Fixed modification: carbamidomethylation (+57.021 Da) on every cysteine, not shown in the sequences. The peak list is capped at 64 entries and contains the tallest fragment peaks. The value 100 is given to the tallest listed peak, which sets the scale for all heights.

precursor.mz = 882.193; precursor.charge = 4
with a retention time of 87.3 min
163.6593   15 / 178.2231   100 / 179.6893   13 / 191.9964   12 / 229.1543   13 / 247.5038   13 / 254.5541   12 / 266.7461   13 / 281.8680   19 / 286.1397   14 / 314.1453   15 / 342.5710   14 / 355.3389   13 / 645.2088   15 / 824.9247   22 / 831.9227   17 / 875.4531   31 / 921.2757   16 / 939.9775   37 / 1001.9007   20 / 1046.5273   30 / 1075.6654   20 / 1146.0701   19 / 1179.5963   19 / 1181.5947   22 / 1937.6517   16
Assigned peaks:
| m/z | ion |
|---|---|
| 286.1397 | internal EGV |
| 314.1453 | internal AQN |
| 824.9247 | y14^2 |
| 875.4531 | y15^2 |
| 939.9775 | y16^2 |
| 1046.5273 | y18^2 |
| 1146.0701 | y20^2 |
| 1179.5963 | y10 |
| 1181.5947 | y21^2 |
Sequence: SGNEFLFQQLAAQNVETINELFEGVETVDRK (tentative, 60%)
Neutral mass: 3524.743 Da

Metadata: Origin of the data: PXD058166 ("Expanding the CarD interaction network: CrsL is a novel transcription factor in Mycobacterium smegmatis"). Source species: Mycolicibacterium smegmatis. Recorded for this sample: material: cells; genotype: ApeB-FLAG; treatment: anhydrotetracycline induction; dose: 10 ng/mL anhydrotetracycline; time: stationary phase (24 h); medium: Middlebrook 7H9 with 0.2% glycerol and 0.05% Tween 80; extract: anti-FLAG immunoprecipitation eluate. Protease used: trypsin. Spectra were recorded on Orbitrap Fusion Lumos using HCD fragmentation.